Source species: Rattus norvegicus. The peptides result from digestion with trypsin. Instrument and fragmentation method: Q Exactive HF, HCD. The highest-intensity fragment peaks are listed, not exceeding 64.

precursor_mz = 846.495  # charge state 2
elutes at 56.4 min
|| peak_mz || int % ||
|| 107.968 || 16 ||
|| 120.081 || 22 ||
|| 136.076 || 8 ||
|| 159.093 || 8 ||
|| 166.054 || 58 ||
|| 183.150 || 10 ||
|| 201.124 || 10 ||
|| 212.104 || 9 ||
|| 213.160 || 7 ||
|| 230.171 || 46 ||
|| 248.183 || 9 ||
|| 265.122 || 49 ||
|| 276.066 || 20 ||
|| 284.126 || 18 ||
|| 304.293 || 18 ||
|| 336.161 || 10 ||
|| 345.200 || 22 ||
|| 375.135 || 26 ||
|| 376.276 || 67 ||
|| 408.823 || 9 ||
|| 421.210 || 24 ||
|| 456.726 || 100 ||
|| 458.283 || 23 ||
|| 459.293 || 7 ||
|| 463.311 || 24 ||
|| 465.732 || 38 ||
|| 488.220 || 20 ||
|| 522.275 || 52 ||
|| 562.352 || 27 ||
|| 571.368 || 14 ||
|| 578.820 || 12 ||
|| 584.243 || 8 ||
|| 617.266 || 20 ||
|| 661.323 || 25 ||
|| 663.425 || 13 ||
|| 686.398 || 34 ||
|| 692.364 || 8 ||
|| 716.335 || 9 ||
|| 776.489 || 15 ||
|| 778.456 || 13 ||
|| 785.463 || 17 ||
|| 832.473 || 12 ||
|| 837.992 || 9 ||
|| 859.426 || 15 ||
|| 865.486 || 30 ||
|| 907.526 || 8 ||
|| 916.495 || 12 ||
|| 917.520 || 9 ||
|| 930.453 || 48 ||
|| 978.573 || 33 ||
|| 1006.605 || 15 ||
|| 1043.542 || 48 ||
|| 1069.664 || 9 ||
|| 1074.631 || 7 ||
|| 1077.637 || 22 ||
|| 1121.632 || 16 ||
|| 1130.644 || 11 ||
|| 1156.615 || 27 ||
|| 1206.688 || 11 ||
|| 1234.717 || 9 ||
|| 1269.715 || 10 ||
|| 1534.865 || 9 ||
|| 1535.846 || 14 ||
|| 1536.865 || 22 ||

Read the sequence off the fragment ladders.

Precursor m/z 846.495, charge 2+, neutral mass 1690.975 Da.

Stepping through the y ions from the C-terminus, beginning from water plus a proton (19.018):
y1 376.276: +357.258 = K(+229.16)
y2 562.352: +186.076 = W
y4 776.489: +214.137 = perhaps L/I + T (order unknown)
y5 907.526: +131.037 = M
y6 1006.605: +99.079 = V
y7 1121.632: +115.027 = D
y8 1234.717: +113.085 = L/I
From the final y ion to the full peptide (MH+): 457.27 = perhaps D + L/I, or E + V, or M + P, or N + N, after taking off the terminal +229.16 (order unknown)

The b ladder begins at 1.007 (a proton) and is read from the N-terminus:
b1 345.200: +344.193 = D with the terminal +229.16
b2 458.283: +113.083 = L/I
b3 571.368: +113.085 = L/I
b4 686.398: +115.030 = D
b5 785.463: +99.065 = V
b6 916.495: +131.032 = M
b8 1130.644: +214.149 = perhaps L/I + T (order unknown)
MH+ less water exceeds the last b ion by 543.33, corresponding to perhaps K(+229.16) + W (order unknown)

These steps get as far as [+229.1629]-DLLDVM[gap 214.149]WK[+229.1629], leaving the gaps open. I and L are not distinguished.

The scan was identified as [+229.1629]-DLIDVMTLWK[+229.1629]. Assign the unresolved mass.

TL accounts for the 214.149 gap (calc. 214.132).
Whole peptide: calculated 1690.973 Da, measured 1690.975.

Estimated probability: 99%
Interpreted peaks:
376.28 → y1
562.35 → y2
776.49 → y4
907.53 → y5
1006.61 → y6
1121.63 → y7
1234.72 → y8
345.20 → b1
458.28 → b2
571.37 → b3
686.40 → b4
785.46 → b5
916.50 → b6
1130.64 → b8
837.99 → p-NH3++
159.09 → imm(W)
230.17 → cleaved tag